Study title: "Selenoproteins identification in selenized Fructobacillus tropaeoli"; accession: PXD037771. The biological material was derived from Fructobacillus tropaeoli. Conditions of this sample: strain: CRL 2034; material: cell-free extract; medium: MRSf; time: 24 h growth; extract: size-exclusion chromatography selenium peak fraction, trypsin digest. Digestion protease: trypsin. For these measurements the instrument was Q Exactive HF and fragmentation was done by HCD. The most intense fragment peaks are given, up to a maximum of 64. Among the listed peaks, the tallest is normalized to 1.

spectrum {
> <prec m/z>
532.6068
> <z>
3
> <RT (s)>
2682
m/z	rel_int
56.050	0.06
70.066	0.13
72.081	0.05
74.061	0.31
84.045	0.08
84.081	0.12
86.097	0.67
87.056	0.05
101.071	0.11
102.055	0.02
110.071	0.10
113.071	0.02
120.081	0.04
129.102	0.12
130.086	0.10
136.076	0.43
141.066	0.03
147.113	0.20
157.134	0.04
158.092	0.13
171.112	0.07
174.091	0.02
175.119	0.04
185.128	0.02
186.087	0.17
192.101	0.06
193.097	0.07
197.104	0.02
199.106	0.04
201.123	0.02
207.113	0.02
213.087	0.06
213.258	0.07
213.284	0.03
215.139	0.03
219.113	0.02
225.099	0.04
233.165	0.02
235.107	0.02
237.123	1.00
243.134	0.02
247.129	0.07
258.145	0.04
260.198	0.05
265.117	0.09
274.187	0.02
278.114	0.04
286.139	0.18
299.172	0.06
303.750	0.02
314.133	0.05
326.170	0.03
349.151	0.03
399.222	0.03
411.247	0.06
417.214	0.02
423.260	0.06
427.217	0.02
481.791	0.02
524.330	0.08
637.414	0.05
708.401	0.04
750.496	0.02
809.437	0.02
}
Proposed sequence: TYNAISHTGLDYLK
Match confidence: 90%
Lower-ranked matches: n/a
Formula: C72H110N18O23; Precursor error: -0.3 ppm; Share of listed intensity explained: 72%; Backbone bonds with an ion: 6 of 13; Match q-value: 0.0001; Measured neutral mass: 1594.799 Da; Order taken from the database: T1-Y2, N3-H7, G9-D11
Assigned peaks:
74.061  y1++
84.081  K-NH3 immonium
86.097  L/I immonium
87.056  N immonium
110.071  H immonium
129.102  y1-H2O
130.086  y1-NH3
136.076  Y immonium
147.113  y1
157.134  int(AI-CO)
158.092  int(NA-CO)
171.112  int(GL)
185.128  int(AI)
186.087  int(NA)
197.104  int(SH-CO)
201.123  int(IS)
225.099  int(SH)
237.123  a2
260.198  y2
265.117  b2
278.114  int(YN)
286.139  int(GLD)
299.172  int(NAI)
349.151  int(YNA)
423.260  y3
708.401  y6
809.437  y7